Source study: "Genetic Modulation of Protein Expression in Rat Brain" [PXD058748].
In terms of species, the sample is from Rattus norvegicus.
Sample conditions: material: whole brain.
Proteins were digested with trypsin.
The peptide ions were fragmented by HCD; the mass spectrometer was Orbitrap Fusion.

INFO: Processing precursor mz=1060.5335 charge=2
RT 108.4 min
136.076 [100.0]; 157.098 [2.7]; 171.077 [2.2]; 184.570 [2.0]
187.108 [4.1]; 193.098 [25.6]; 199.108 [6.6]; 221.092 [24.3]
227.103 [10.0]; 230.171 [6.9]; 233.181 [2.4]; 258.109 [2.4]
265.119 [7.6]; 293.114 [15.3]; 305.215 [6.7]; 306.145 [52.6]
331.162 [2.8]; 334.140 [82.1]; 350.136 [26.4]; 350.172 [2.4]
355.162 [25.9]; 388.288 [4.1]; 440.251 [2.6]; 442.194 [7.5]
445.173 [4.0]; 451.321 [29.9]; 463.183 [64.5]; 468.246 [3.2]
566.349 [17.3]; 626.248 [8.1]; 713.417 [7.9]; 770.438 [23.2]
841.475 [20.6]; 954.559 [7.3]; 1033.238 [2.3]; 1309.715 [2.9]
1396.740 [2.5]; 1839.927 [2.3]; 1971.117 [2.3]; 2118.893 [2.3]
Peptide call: (ac)-AGYEYVSPEQLAGFDK(tmtpro)
ID confidence: confident
Modifications: acetylation on the N-terminus and a TMTpro tag on K16
Explained intensity: 94%
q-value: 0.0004
Stretches of unproven order: A1-G2, V6-Q10
Identified fragments:
* 136.076 = immonium Y
* 334.140 = b3
* 463.183 = b4
* 306.145 = a3
* 451.321 = y1
* 350.136 = int. GYE
* 355.162 = int. PEQ
* 193.098 = int. GY-CO
* 221.092 = int. GY
* 770.438 = y4
* 841.475 = y5
* 566.349 = y2
* 293.114 = int. YE
* 227.103 = int. PE
* 626.248 = b5
* 713.417 = y3
* 265.119 = int. YE-CO
* 442.194 = int. SPEQ
* 954.559 = y6
* 305.215 = tag ion
* 199.108 = int. PE-CO
* 187.108 = int. VS
* 445.173 = b4-H2O
* 468.246 = int. PEQL
* 258.109 = int. EQ
* 350.172 = int. YVS
* 171.077 = b2